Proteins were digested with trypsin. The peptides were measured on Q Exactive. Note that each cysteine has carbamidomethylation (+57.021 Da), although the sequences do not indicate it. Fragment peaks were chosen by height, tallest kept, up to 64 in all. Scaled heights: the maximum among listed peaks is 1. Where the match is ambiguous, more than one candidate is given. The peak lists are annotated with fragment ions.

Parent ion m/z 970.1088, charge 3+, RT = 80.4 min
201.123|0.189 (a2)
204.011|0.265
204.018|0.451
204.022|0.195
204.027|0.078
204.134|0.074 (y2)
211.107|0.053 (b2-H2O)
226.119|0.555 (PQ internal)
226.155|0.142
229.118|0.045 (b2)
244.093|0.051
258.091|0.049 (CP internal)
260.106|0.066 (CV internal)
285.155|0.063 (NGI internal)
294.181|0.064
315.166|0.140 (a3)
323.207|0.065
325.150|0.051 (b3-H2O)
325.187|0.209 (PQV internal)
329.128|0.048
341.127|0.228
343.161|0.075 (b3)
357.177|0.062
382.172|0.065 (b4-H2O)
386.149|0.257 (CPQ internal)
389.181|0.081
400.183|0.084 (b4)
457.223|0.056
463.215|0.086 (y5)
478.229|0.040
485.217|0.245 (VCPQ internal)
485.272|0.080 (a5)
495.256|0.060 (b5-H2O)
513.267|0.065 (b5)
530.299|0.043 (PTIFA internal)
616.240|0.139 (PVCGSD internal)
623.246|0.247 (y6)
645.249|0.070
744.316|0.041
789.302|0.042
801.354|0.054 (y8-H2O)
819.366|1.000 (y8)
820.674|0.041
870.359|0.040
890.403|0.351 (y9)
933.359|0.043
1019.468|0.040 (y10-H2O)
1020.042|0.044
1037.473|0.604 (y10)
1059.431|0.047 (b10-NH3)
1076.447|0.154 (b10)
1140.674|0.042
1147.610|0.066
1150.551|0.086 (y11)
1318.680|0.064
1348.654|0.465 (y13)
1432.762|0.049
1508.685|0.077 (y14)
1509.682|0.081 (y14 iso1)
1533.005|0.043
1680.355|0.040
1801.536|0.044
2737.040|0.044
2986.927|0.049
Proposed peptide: EVNGIGSCVCPQVCPTIFAPVCGSDGK
Confidence: very high, 99%
Calculated mass: 2907.3024 Da
Explained intensity: 70%
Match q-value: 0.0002
Observed mass: 2907.305 Da
Order not shown by the fragments: E1-V2, G6-C10, P11-V13, P15-T16, P20-V21, G23-D25, G26-K27